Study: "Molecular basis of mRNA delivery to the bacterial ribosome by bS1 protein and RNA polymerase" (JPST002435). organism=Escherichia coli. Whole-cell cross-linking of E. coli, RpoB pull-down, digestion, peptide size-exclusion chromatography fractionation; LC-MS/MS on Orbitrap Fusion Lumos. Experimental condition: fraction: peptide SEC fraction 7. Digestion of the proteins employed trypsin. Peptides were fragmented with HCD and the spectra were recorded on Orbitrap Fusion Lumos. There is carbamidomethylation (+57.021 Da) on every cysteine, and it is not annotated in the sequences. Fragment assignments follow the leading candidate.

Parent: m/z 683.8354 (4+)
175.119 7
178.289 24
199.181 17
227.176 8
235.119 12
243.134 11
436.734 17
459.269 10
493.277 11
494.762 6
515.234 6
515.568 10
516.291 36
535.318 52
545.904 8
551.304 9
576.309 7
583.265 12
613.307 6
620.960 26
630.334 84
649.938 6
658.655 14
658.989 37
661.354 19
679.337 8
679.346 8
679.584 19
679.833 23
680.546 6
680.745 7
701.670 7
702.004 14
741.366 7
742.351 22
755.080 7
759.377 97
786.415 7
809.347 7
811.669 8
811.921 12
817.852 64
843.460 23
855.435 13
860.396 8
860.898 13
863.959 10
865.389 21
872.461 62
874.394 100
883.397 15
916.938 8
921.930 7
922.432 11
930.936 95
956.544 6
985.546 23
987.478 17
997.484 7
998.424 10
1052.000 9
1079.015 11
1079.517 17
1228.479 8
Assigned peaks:
175.119	y1+
459.269	y4+
516.291	y5+
630.334	y6+
759.377	y7+
872.461	y8+
436.734	y8++
985.546	y9+
493.277	y9++
679.346	y19+++
235.119	b2+
883.397	b8+
998.424	b9+
817.852	b15++
874.394	b16++
583.265	b16+++
930.936	b17++
620.960	b17+++
987.478	b18++
658.655	b18+++
1052.000	b19++
701.670	b19+++
613.307	y6-NH3+
741.366	y7-H2O+
742.351	y7-NH3+
855.435	y8-NH3+
865.389	b8-H2O+
921.930	b17-H2O++
679.337	prec-H2O++++
679.584	prec-NH3++++
199.181	LL-CO internal
227.176	LL internal
243.134	LE internal
679.833	prec-NH3++++ iso1
702.004	b19+++ iso1
922.432	b17-H2O++ iso1
Sequence: HPEGEFSVDKGYACGLLLENGGNLR
ID confidence: 0.99
Modifications: only the fixed ones
Molecular formula: C118H182N34O39S
Calculated monoisotopic mass: 2731.3024 Da
Matched intensity: 72%
Source protein: Protein YdhQ (ydhQ, P77552)
Location: 102-126
Residues whose order the peaks leave open: H1-P2, E3-F6, S7-V8, K10-G15, G22-L24